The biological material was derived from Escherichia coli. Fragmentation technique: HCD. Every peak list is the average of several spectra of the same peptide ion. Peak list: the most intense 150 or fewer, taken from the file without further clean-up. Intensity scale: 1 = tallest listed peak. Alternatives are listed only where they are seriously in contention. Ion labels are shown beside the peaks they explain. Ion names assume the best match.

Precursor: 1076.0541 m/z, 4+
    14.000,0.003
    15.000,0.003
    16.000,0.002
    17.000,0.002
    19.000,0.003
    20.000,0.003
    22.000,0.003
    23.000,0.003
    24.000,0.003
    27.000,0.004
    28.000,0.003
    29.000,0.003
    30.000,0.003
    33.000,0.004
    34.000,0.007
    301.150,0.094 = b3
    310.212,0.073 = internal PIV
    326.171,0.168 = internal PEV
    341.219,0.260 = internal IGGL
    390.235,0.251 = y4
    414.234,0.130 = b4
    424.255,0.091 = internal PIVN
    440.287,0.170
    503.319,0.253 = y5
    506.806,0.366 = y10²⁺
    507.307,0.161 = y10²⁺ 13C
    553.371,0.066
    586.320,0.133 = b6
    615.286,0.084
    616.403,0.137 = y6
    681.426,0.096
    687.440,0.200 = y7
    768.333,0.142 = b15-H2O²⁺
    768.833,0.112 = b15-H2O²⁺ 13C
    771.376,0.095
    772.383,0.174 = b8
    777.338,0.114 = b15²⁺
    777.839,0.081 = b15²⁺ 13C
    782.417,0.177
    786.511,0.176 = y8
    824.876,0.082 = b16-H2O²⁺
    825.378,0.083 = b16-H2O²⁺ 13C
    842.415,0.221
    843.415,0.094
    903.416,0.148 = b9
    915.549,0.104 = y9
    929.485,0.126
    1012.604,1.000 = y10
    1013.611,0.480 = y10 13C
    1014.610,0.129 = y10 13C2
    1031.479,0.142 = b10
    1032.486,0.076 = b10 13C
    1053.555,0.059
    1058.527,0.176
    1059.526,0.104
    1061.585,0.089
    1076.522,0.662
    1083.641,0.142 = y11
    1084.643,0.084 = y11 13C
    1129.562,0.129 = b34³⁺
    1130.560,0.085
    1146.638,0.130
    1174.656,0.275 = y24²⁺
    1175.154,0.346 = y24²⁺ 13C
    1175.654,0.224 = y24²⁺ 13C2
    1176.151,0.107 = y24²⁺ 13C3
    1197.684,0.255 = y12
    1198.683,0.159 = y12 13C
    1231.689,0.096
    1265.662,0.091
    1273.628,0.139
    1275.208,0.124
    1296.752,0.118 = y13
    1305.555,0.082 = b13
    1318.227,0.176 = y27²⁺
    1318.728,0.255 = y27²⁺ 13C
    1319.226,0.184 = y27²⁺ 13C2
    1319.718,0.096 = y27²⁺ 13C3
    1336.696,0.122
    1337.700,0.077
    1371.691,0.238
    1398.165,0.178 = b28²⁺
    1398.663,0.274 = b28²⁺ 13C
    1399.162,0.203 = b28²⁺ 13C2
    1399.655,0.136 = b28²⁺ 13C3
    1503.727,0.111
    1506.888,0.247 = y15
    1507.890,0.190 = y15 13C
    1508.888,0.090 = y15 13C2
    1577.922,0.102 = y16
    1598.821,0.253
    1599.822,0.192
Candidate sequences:
1. DGKLTAGEMQGGC[Carbamidomethyl]FTISSIGGLGTTHFAPIVNAPEVAILGVSK (confidence 99%)
Modifications: carbamidomethylation on C13
Elemental formula: C189H306N50O60S2
From protein: Dihydrolipoyllysine-residue acetyltransferase component of pyruvate dehydrogenase complex (aceF, P06959)
Protein positions: 535-577
Stretches of unproven order: D1-K3, T5-A6, G7-E8, G11-C13, F14-T15, S17-I19, G20-F27, P29-I30, G40-K43